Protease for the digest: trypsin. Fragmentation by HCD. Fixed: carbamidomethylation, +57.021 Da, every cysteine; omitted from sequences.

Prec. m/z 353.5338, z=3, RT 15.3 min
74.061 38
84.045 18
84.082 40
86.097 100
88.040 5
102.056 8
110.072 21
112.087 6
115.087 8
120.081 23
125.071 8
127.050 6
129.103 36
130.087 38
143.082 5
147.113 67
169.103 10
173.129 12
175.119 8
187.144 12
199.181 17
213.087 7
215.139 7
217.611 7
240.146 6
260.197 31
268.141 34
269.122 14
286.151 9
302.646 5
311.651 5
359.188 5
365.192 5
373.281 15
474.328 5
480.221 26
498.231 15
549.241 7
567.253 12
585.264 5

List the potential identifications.
ERPDSTLIK (0.99)

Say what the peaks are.
m/z 86.10: immonium L/I
m/z 147.11: y1
m/z 84.08: immonium K-NH3
m/z 130.09: y1-NH3
m/z 74.06: y1^2+
m/z 129.10: y1-H2O
m/z 268.14: b2-H2O
m/z 260.20: y2
m/z 480.22: b4-H2O
m/z 84.05: immonium E-H2O
m/z 373.28: y3
m/z 498.23: b4
m/z 269.12: b2-NH3
m/z 567.25: b5-H2O
m/z 187.14: y3^2+
m/z 286.15: b2
m/z 102.06: a1
m/z 215.14: TL internal
m/z 213.09: PD internal
m/z 112.09: immonium R-NH3
m/z 474.33: y4
m/z 585.26: b5
m/z 88.04: immonium D
m/z 365.19: b3-H2O